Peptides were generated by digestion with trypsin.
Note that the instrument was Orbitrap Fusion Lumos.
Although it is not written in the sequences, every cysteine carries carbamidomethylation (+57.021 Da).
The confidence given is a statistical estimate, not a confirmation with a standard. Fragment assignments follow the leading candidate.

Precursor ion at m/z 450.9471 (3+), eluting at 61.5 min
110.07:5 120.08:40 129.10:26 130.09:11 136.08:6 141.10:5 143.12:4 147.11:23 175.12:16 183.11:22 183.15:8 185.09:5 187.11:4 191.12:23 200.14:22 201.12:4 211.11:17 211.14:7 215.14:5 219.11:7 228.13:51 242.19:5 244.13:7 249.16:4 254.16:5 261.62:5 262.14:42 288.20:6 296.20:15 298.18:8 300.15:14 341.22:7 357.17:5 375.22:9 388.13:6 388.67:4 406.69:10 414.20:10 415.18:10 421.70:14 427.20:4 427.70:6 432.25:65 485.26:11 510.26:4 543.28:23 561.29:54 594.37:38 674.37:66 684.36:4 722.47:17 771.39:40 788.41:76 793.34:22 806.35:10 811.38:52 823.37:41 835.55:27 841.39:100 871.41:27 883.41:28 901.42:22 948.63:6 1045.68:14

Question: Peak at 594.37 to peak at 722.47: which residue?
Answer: Delta = 128.10; match: lysine (K) (residue mass 128.09).

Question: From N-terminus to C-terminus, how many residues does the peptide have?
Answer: A total of 12 residues.

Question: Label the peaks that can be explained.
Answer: 120.08 F immonium | 594.37 y5 | 835.55 y7 | 129.10 y1-H2O | 147.11 y1 | 191.12 a2 | 722.47 y6 | 1045.68 y9 | 130.09 y1-NH3 | 341.22 y3 | 219.11 b2 | 948.63 y8 | 249.16 y4++

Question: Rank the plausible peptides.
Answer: AFSPILKPRPPK
Posterior probability: 0.99
Other contenders: none in contention
Likely co-fragmented peptide: INIEGLDK/2 at m/z 451.25, with 228.13 b2 | 262.14 y2 | 375.22 y3 | 432.25 y4 | 561.29 y5 | 674.37 y6 | 788.41 y7